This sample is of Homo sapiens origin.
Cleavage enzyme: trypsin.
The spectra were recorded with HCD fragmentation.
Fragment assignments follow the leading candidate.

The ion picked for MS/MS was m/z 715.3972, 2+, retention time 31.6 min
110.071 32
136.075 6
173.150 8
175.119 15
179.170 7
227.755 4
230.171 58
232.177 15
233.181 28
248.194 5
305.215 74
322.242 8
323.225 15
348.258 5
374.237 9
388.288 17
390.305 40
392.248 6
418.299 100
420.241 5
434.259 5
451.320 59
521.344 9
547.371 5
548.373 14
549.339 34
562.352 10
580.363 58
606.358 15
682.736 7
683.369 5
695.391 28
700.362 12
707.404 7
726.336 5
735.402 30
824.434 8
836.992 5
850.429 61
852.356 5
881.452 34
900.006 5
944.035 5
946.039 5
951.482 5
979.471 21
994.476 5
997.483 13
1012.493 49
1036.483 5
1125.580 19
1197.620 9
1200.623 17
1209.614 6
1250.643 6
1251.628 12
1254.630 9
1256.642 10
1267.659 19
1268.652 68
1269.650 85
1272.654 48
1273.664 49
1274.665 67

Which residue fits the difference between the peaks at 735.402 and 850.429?
The separation is 115.027, consistent with aspartate (D) at residue mass 115.027.

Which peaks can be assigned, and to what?
- 451.320: y1 +K(tmtpro)
- 580.363: y2 +E
- 695.391: y3 +D
- 824.434: y4 +E
- 881.452: y5 +G
- 1012.493: y6 +M
- 418.299: b1 +(tmtpro)-L
- 549.339: b2 +M
- 606.358: b3 +G
- 735.402: b4 +E
- 850.429: b5 +D
- 979.471: b6 +E
- 562.352: y2-H2O
- 994.476: y6-H2O
- 390.305: a1
- 521.344: a2
- 707.404: a4
- 951.482: a6
- 305.215: tag ion

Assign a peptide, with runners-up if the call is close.
1. (tmtpro)-LMGEDEK(tmtpro) - 99%